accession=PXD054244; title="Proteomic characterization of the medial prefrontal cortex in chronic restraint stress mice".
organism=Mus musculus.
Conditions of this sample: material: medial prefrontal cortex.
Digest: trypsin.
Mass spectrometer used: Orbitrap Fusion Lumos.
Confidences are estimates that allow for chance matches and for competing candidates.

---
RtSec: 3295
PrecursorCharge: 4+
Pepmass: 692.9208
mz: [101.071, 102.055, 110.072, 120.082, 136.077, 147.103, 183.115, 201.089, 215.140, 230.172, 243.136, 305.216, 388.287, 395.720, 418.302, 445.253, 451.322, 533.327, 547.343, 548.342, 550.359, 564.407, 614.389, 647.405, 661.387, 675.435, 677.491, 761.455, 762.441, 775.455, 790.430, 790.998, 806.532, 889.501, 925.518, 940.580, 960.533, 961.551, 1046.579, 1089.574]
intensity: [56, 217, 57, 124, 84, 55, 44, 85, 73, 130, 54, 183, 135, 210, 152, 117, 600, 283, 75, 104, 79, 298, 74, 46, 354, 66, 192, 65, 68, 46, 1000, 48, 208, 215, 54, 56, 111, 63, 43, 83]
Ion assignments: 101.071 imm. Q, 102.055 imm. E, 201.089 int AE, 215.140 int IE-CO, 243.136 int IE, 305.216 cleaved tag, 418.302 b(1), 451.322 y(1), 533.327 b(2), 548.342 int DK[+304.2071], 564.407 y(2), 647.405 int VDK[+304.2071], 661.387 b(3), 677.491 y(3), 761.455 int VDK[+304.2071]N, 790.430 b(4), 790.998 y(8)(2+), 806.532 y(4), 889.501 b(5), 925.518 b(11)(2+), 940.580 y(11)(2+), 960.533 b(6), 1046.579 b(13)(2+), 1089.574 b(7)
Peptide: [+304.2071]-LDQEVAEVDK[+304.2071]NIELLK[+304.2071]
Reliability: 90%
Mods: a TMTpro tag on the N-terminus, a TMTpro tag on K10 and a TMTpro tag on K16
Precursor error: +14.0 ppm
Matched intensity: 76%
Bonds covered: 13 of 15
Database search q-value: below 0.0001
Protein: Tumor susceptibility gene 101 protein (Tsg101, Q61187)
Observed mass: 2767.654 Da
Order not fixed by the main ion series: D9-N11